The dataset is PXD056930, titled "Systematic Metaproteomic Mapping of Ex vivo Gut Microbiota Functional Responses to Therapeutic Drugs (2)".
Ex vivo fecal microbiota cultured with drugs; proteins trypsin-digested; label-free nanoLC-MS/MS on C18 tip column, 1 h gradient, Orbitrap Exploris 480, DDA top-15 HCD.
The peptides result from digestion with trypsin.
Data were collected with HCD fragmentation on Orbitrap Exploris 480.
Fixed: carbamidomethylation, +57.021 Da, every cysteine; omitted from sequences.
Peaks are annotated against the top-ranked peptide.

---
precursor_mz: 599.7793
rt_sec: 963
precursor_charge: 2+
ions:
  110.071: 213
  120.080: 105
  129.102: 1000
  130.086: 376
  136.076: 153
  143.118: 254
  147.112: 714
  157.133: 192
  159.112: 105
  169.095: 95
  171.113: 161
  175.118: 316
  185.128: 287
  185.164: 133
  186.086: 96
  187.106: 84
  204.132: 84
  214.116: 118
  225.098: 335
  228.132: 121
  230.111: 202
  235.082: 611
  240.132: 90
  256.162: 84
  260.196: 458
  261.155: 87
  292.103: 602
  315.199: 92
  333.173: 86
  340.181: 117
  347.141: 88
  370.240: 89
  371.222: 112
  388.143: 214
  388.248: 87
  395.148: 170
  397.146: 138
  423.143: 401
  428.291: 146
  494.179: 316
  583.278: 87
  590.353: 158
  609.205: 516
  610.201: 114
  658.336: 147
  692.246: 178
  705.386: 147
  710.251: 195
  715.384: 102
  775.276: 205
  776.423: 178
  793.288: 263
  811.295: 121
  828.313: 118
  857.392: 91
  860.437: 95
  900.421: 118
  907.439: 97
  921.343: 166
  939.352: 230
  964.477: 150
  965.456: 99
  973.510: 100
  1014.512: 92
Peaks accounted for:
147.112,y(1) +K
260.196,y(2) +L
388.248,y(3) +Q
590.353,y(5) +TT
705.386,y(6) +D
776.423,y(7) +A
907.439,y(8) +M
964.477,y(9) +G
235.082,b(2) +HN(-17.03)
292.103,b(3) +G
423.143,b(4) +M
494.179,b(5) +A
609.205,b(6) +D
710.251,b(7) +T
811.295,b(8) +T
939.352,b(9) +Q
129.102,y(1)-H2O
130.086,y(1)-NH3
370.240,y(3)-H2O
371.222,y(3)-NH3
692.246,b(7)-H2O
793.288,b(8)-H2O
397.146,b(8)-H2O^2
921.343,b(9)-H2O
395.148,a(4)
230.111,internal TQ
110.071,imm(H)
Assignment: HN(-17.03)GMADTTQLK - 75%